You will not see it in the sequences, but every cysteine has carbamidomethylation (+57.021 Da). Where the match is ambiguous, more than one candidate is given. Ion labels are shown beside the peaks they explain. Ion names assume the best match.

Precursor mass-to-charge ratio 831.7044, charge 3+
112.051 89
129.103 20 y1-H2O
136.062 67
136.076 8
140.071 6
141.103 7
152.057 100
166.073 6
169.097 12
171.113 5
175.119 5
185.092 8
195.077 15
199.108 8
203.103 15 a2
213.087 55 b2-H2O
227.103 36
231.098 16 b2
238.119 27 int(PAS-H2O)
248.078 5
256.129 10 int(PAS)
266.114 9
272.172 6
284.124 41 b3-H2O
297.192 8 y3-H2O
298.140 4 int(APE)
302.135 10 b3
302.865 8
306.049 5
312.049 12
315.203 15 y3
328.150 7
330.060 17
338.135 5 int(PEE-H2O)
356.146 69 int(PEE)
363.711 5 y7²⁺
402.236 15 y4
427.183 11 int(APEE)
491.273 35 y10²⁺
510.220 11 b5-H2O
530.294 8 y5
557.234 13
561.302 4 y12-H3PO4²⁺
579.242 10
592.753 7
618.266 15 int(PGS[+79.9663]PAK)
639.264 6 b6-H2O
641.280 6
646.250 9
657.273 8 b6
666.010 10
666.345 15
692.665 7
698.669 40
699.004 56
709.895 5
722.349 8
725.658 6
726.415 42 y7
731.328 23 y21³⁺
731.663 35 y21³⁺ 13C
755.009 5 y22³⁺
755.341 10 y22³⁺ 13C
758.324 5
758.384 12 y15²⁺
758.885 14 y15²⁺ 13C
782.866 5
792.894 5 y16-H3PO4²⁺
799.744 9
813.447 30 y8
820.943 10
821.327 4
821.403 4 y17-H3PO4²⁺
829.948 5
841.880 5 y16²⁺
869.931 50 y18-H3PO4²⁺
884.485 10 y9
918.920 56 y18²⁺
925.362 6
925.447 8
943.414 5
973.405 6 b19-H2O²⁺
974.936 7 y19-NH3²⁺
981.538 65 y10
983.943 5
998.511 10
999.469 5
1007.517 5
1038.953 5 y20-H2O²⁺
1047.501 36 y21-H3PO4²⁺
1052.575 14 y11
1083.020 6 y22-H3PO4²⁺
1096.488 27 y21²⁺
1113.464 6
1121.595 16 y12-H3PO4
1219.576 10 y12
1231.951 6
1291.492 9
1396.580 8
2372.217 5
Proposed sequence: ETAPEEPGS[+79.9663]PAKS[+79.9663]APASPVQSPAK
Confidence: secure
Modified residues: phosphorylation on S9 and phosphorylation on S13
Molecular formula: C100H163N27O43P2
Share of listed intensity explained: 55%
Bonds covered: 14 of 23
Protein match: Beta-adducin (ADD2, P35612)
Protein positions: 584-607
Protein's organism: Homo sapiens
Precursor neutral mass: 2492.091 Da

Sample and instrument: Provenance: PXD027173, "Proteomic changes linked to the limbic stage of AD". Organism of origin: Homo sapiens. Cryostat sections lysed in SDS/DTT, alkylated, ethanol precipitated; lysines chemically acetylated with NAS-d3 for global/acetylome, or Fe(III)-IMAC phosphopeptide enrichment; tryptic digestion; nanoLC C18 on Q Exactive HF-X, top20 or top15 DDA. Sample conditions: material: brain tissue, entorhinal cortex; clinical group: Alzheimer's disease (Braak stage III-IV); extract: Fe(III)-IMAC phosphopeptide enrichment. The protease here was trypsin. Fragmentation mode: HCD.